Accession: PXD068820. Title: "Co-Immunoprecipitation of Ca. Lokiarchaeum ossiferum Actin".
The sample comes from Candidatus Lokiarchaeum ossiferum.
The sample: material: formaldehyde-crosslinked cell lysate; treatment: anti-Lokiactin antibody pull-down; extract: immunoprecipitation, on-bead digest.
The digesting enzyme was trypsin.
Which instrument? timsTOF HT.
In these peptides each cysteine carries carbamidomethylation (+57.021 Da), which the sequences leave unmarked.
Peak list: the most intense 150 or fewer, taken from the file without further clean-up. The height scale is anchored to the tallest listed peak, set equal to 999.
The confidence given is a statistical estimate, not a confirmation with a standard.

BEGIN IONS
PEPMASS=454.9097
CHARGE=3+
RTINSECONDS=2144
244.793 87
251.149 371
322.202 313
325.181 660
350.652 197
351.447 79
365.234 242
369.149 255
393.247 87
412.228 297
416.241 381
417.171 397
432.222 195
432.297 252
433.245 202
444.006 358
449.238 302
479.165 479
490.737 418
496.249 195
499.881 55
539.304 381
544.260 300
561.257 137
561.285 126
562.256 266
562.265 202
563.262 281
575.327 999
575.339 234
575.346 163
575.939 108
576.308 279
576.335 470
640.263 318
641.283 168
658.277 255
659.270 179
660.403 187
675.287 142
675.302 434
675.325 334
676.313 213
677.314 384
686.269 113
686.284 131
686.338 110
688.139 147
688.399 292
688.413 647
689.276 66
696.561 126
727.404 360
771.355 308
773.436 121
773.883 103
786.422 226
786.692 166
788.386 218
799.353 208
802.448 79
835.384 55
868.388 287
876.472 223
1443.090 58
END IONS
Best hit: LHLPNLNEEQR - confident
Mods: none
Monoisotopic mass: 1361.7052 Da
Precursor mass error: +1.5 ppm
Matched intensity: 24%
Backbone bonds with an ion: 5 of 10
Measured neutral mass: 1361.707 Da
Cleavage: one end was not made by the enzyme
Order taken from the database: L1-H2, L3-N5, E9-R11
Peak annotations: b2 = 251.149, y3 = 432.222, p-NH3(3+) = 449.238, y4 = 561.257, b5 = 575.327, y5-NH3 = 658.277, y5 = 675.302, b6 = 688.413, y6-NH3 = 771.355, y6 = 788.386, b7 = 802.448